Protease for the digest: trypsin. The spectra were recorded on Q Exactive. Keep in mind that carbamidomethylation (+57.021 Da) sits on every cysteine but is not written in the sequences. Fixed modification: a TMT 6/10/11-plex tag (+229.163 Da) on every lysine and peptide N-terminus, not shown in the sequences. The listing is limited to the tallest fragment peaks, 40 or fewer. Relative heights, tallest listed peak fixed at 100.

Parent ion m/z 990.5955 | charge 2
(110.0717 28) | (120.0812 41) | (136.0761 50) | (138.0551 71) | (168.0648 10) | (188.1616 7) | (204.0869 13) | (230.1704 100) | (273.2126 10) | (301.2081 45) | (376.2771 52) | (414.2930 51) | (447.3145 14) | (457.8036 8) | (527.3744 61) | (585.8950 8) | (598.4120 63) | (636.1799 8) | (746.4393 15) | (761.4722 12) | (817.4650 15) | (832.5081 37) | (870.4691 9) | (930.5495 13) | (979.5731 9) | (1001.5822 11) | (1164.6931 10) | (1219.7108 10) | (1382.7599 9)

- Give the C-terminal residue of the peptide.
  Lysine (K).

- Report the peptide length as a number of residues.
  Length: 15 residues.

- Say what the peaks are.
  {"y1": 376.2771, "y2": 447.3145, "y5": 746.4393, "y6": 817.4650, "y7": 930.5495, "y8": 1001.5822, "y10": 1219.7108, "y11": 1382.7599, "b1": 301.2081, "b2": 414.2930, "b3": 527.3744, "b4": 598.4120, "b5": 761.4722, "b6": 832.5081, "b7": 979.5731, "a1": 273.2126, "imm F": 120.0812, "imm Y": 136.0761, "tag ion": 230.1704}

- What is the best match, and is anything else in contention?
  ALLAYAFALAGNQAK, probability 90%